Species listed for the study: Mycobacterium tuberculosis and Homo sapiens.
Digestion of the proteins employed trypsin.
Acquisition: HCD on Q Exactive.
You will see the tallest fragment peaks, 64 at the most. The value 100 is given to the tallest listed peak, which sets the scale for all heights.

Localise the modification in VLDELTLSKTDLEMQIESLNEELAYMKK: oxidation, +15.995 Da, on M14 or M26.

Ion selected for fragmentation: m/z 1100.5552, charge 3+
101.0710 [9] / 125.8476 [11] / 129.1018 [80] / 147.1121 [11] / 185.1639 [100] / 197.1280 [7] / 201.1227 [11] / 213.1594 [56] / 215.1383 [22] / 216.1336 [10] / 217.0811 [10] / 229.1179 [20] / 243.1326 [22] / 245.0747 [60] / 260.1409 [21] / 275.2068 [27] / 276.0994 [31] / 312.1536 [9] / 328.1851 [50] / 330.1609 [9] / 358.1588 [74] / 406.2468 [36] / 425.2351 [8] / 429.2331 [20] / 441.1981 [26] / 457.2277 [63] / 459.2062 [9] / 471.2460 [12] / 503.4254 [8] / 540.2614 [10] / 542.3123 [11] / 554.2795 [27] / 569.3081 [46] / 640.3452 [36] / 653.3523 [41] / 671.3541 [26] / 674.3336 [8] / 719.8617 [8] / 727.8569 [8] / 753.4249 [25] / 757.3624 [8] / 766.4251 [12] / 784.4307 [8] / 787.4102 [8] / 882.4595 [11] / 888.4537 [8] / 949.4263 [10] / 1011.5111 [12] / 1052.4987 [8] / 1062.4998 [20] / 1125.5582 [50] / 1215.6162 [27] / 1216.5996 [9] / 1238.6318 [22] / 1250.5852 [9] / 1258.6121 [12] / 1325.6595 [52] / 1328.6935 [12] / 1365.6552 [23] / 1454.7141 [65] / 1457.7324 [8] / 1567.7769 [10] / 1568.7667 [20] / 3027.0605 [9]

The answer is M14, corresponding to VLDELTLSKTDLEM[Oxidation]QIESLNEELAYMKK. Compatible with y9 at 1125.5582, y11 at 1325.6595 and y12 at 1454.7141: M14. Not compatible: M26.

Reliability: 99%
Ions assigned:
y1	147.1121
y2	275.2068
y3	406.2468
y4	569.3081
y5	640.3452
y6	753.4249
y7	882.4595
y8	1011.5111
y9	1125.5582
y10	1238.6318
y11	1325.6595
y12	1454.7141
y12^2	727.8569
y13	1567.7769
y21^2	1258.6121
y23^2	1365.6552
b2	213.1594
b3	328.1851
b4	457.2277
b6	671.3541
b7	784.4307
y1-18	129.1018
y9-18^2	554.2795
b6-18	653.3523
b7-18	766.4251
b27-17^2	1568.7667
a2	185.1639
a4	429.2331
int LT-18	197.1280
int LS	201.1227
int LT	215.1383
int SK	216.1336
int TD	217.0811
int LD	229.1179
int EL	243.1326
int DE	245.0747
int MK	260.1409
int M[Oxidation]Q	276.0994
int LDE	358.1588
int DELT	459.2062
immonium Q	101.0710